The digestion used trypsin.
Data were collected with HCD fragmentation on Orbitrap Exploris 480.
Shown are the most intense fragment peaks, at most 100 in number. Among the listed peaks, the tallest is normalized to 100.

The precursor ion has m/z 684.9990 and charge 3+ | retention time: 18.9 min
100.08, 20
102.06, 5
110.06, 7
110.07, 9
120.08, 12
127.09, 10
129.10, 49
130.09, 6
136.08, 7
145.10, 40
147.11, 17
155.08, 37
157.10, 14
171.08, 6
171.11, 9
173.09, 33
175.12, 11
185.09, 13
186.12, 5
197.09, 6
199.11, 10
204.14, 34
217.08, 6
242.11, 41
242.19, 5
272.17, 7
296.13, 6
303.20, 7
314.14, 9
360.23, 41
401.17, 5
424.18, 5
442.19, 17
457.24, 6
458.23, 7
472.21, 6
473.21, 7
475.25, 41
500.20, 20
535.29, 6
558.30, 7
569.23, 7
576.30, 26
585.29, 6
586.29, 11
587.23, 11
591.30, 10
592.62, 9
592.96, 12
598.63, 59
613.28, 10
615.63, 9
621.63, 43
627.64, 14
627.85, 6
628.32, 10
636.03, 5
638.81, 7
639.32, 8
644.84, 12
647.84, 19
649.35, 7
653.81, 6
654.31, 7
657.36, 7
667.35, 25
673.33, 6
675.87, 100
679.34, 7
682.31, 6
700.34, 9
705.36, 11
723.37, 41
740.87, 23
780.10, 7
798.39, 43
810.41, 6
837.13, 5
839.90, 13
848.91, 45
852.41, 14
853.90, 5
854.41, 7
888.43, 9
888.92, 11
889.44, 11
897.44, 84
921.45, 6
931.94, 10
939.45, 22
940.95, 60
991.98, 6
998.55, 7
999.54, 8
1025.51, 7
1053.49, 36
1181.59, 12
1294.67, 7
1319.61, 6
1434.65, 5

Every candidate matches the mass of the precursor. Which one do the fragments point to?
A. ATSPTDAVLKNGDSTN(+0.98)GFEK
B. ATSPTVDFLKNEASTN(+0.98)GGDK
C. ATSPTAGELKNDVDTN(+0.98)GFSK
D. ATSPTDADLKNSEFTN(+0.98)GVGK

D, which is ATSPTDADLKNSEFTN(+0.98)GVGK. Count the b and y ions that match: 10 for A, 7 for B, 11 for C and 21 for D.

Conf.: 0.99
Peaks accounted for: imm(E) 102.06; imm(F) 120.08; y1-H2O 129.10; y1-NH3 130.09; a2 145.10; y1 147.11; b2-H2O 155.08; int. GV 157.10; int. PT-CO 171.11; b2 173.09; int. SP 185.09; y2-H2O 186.12; int. PT 199.11; y2 204.14; int. TD 217.08; b3-H2O 242.11; int. LK 242.19; int. PTD-H2O 296.13; y3 303.20; int. PTD 314.14; y4 360.23; int. SPTD 401.17; y5 475.25; int. PTDAD 500.20; y6-H2O 558.30; y6 576.30; y11(2+) 591.30; y17(3+) 598.63; int. PTDADL 613.28; y18(3+) 627.64; y12-NH3(2+) 639.32; y12(2+) 647.84; y13(2+) 705.36; y7 723.37; y14(2+) 740.87; y15(2+) 798.39; y16-H2O(2+) 839.90; y16(2+) 848.91; y8 852.41; y17-H2O(2+) 888.43; y17-NH3(2+) 888.92; y17(2+) 897.44; y18-H2O(2+) 931.94; y9 939.45; y18(2+) 940.95; y10 1053.49; y11 1181.59; y12 1294.67